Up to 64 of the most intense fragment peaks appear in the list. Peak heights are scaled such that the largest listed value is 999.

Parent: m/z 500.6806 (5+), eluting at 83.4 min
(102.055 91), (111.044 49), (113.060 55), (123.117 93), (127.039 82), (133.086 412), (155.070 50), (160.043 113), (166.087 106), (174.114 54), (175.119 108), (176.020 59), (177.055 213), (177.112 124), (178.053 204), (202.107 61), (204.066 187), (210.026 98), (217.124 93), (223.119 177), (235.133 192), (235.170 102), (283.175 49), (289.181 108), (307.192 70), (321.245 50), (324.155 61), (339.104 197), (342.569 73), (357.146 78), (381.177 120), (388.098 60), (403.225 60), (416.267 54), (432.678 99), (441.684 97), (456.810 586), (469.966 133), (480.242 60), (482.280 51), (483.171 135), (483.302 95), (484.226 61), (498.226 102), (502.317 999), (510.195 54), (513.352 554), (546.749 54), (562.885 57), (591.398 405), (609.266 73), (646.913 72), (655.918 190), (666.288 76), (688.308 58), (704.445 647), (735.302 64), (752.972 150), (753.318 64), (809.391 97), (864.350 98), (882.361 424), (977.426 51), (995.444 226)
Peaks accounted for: y1 175.119; y8^2 456.810; y9^2 513.352; y9^3 342.569; y10^2 562.885; y11^2 591.398; y12^2 655.918; y13^2 704.445; y13^3 469.966; y14^2 752.972; y14^3 502.317; b5 510.195; b6 609.266; b7 666.288; b8 753.318; b9 882.361; b9^2 441.684; b10 995.444; b10^2 498.226; b11^2 546.749; b14^2 688.308; y12-H2O^2 646.913; b8-H2O 735.302; b9-H2O 864.350; b9-H2O^2 432.678; b10-H2O 977.426; int(PPE) 324.155; int(PPEG) 381.177; immonium E 102.055
Match: AADHDVGSELPPEGVLGALLRVKR
How sure: 99%
PTMs: none; Theoretical neutral mass: 2498.3605 Da; Intensity explained: 61%; Backbone bonds with an ion: 13 of 23; Taxon: Homo sapiens; Observed mass: 2498.367 Da

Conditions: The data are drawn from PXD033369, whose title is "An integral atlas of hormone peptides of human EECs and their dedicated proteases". Origin (species): Homo sapiens. Sample conditions: genotype: CPE knockout. No protease step here; the peptides were measured undigested. Spectra were acquired on Orbitrap Exploris 480.